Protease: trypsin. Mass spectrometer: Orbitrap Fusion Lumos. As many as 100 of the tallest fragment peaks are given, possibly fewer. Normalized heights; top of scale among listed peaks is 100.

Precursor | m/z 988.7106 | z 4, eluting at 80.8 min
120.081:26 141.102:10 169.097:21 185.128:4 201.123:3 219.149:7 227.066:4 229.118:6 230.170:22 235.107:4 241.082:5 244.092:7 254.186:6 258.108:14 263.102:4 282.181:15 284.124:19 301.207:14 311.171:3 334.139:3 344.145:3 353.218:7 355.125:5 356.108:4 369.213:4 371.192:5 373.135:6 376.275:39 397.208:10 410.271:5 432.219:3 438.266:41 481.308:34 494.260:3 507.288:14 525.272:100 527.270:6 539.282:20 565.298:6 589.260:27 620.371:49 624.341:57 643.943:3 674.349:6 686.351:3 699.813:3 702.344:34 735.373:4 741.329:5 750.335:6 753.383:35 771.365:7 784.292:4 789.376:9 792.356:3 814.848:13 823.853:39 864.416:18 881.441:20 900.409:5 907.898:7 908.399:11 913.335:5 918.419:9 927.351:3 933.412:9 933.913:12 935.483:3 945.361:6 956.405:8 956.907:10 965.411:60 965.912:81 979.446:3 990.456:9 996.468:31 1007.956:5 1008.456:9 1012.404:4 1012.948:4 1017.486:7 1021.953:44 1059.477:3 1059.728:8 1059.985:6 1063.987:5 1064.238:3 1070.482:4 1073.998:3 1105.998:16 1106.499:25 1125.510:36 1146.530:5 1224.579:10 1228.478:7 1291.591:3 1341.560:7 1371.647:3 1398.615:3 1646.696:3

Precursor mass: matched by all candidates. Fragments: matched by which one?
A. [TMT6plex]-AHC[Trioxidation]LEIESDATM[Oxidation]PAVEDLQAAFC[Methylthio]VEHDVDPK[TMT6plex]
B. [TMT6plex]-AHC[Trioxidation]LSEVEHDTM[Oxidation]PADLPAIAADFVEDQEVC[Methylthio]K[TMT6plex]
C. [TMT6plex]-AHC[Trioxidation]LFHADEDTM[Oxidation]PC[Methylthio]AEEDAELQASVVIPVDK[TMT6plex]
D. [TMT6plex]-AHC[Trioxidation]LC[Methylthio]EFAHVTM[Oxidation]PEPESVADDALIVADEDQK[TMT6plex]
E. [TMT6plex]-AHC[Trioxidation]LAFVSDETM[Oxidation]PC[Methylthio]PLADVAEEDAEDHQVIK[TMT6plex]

Answer: B

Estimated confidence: 90%
Fragment annotation:
  120.081 imm. F
  141.102 PA-28 internal
  169.097 PA internal
  185.128 AI internal
  201.123 LS internal
  229.118 EV internal
  230.170 whole tag
  235.107 DF-28 internal
  244.092 DQ internal
  258.108 QE internal
  263.102 DF internal
  282.181 LPA internal
  284.124 PAD internal
  301.207 b1
  334.139 ADF internal
  344.145 VED internal
  353.218 PAIA internal
  355.125 EDQ-18 internal
  371.192 IAAD internal
  373.135 EDQ internal
  376.275 y1
  397.208 PADL internal
  410.271 a2
  432.219 y5-18^2
  438.266 b2
  494.260 PADLP internal
  525.272 y2
  539.282 PAIAAD internal
  565.298 PADLPA internal
  589.260 b3
  624.341 y3
  643.943 b15^3
  674.349 a4
  699.813 b10^2
  702.344 b4
  735.373 y4-18
  741.329 b11-18^2
  750.335 b11^2
  753.383 y4
  771.365 b5-18
  789.376 b5
  814.848 b12-18^2
  823.853 b12^2
  864.416 y5-17
  881.441 y5
  900.409 b6-18
  907.898 b14^2
  908.399 b14^2 M+1
  918.419 b6
  956.405 b15-18^2
  956.907 b15-18^2 M+1
  965.411 b15^2
  965.912 b15^2 M+1
  979.446 y6-17
  996.468 y6
  1012.948 b16-18^2
  1017.486 b7
  1021.953 b16^2
  1070.482 b17^2
  1105.998 b18^2
  1106.499 b18^2 M+1
  1125.510 y7
  1146.530 b8
  1224.579 y8
  1371.647 y9
  1398.615 b10
  1646.696 b12